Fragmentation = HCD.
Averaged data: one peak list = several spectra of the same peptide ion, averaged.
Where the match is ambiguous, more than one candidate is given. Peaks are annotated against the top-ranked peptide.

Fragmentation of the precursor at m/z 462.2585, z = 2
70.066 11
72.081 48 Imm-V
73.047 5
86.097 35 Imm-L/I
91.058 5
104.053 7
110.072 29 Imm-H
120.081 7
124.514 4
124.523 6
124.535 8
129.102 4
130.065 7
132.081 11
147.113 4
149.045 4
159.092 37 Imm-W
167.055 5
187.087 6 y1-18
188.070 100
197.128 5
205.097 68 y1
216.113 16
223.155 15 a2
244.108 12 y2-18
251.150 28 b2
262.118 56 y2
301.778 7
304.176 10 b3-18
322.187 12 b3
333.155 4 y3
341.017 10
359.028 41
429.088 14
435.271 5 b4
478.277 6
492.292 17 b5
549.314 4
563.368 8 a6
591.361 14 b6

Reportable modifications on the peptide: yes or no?
None to report.

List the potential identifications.
HLALGVAGW
Posterior probability: 0.99

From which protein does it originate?
D-mannonate oxidoreductase (uxuB, P39160), residues 398 to 406.

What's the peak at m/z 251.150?
The signal at m/z 251.150 is annotated b2: the first 2 residues (HL), charge 1+.

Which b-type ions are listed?
b2, b3, b4, b5 and b6.

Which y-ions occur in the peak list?
y1, y2 and y3.